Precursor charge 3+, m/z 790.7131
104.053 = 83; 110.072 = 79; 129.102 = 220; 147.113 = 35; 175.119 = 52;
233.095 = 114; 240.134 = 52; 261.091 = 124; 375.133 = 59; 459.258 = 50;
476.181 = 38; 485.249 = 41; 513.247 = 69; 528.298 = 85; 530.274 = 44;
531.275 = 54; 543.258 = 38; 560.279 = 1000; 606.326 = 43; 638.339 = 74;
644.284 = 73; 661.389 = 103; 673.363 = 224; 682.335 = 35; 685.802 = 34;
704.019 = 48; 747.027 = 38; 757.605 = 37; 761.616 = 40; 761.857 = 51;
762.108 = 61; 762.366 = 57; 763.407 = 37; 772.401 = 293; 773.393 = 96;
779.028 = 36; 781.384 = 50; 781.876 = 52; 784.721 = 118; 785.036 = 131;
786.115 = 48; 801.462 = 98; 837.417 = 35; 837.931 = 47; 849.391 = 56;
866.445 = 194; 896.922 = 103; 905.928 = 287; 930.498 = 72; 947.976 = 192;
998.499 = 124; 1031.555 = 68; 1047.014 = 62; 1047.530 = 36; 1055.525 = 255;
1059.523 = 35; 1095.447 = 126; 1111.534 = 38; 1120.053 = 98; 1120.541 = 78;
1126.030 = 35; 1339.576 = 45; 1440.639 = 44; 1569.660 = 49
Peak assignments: immonium M = 104.053, y1 = 175.119, a2 = 233.095, b2 = 261.091, b3 = 375.133, b4 = 476.181, int REPF = 530.274, y5-17 = 543.258, y5 = 560.279, y11^2 = 638.339, y6 = 673.363, y18^3 = 704.019, y19^3 = 747.027, y13-17^2 = 772.401, precursor-17^3 = 785.036, y7 = 801.462, y14^2 = 837.931, b14^2 = 849.391, y15^2 = 866.445, b15-18^2 = 896.922, b15^2 = 905.928, y8 = 930.498, y16^2 = 947.976, y17^2 = 998.499, y9 = 1031.555, y18-17^2 = 1047.014, y18^2 = 1055.525, b9 = 1095.447, y19-17^2 = 1111.534, y19^2 = 1120.053, b11 = 1339.576, b12 = 1440.639, b13 = 1569.660
Proposed sequence: MENTYGNREPFTEKIPSSNR
Estimated confidence: almost certain, 99%
Calculated mass: 2369.1070 Da
Precursor mass error: +4.4 ppm
Bond coverage: 13 of 19
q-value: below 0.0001
Order not fixed by the main ion series: N7-E9, P10-F11, P16-N19

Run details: Species listed for the study: Cellulophaga lytica and Pseudosulfitobacter pseudonitzschiae. Conditions of this sample: material: cells from agar colonies; medium: RMAR agar (1.2% agar). The proteins underwent trypsin digestion. Acquisition details: instrument Orbitrap Exploris 480, fragmentation HCD.